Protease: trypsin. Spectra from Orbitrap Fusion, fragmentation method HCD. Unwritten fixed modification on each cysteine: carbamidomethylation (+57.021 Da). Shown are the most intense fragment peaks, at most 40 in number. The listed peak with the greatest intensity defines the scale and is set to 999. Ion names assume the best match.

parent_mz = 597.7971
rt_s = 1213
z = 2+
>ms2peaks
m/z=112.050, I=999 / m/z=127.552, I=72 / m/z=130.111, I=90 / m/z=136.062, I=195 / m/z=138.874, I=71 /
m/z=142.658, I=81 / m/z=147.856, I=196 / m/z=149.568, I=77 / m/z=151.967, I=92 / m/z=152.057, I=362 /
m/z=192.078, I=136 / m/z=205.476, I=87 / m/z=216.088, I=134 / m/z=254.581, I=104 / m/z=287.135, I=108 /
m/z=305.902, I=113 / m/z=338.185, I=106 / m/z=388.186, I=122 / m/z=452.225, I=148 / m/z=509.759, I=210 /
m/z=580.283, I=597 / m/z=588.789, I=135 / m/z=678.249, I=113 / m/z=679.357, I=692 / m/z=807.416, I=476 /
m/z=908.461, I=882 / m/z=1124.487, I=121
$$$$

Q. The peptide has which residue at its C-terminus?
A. R (arginine).

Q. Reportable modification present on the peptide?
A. No.

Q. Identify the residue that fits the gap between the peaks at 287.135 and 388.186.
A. For a gap of 101.051, the match is threonine (T), with residue mass 101.048.

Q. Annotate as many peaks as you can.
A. b3 (287.135) | y2 (338.185) | b4 (388.186) | y3 (452.225) | y8-H2O²⁺ (509.759) | y4 (580.283) | precursor-H2O²⁺ (588.789) | y5 (679.357) | y6 (807.416) | y7 (908.461)

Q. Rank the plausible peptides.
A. TGQTQVQNYR
Assignment confidence: 99%